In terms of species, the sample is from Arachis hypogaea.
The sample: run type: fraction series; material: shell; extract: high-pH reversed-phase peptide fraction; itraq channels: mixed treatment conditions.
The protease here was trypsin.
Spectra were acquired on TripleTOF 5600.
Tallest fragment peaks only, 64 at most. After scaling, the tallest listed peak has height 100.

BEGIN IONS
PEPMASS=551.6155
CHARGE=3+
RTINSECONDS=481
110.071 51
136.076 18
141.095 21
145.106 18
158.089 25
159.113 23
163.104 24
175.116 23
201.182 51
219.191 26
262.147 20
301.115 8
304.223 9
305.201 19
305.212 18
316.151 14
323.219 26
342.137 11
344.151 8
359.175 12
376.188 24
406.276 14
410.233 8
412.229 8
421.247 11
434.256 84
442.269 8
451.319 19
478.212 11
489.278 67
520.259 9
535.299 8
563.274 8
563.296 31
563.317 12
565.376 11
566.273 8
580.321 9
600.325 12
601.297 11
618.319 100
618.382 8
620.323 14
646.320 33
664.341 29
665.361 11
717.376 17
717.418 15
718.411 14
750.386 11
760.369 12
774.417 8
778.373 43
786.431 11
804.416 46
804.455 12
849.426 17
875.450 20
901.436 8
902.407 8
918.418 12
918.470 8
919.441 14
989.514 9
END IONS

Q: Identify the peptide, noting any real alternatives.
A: (+304.21)-EETNASVELNSR 0.99

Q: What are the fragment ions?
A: {"y5": 618.32, "b1": 434.26, "y4": 489.28, "y7": 804.42, "b4": 778.37, "b3-H2O": 646.32, "b2": 563.30, "b3": 664.34, "y1-NH3": 158.09, "y3": 376.19, "y1": 175.12, "y2": 262.15, "y8": 875.45, "whole tag": 305.21, "y6": 717.38, "b5": 849.43, "internal-SVE": 316.15, "b6-NH3": 919.44, "b4-H2O": 760.37, "a4": 750.39, "y5-NH3": 601.30, "y9": 989.51, "a2": 535.30}

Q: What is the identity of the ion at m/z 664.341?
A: The signal at m/z 664.341 corresponds to b3, namely the first 3 residues (EET), charge 1+.

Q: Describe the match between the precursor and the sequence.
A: The computed m/z is 551.6179; the error is therefore -4.4 ppm.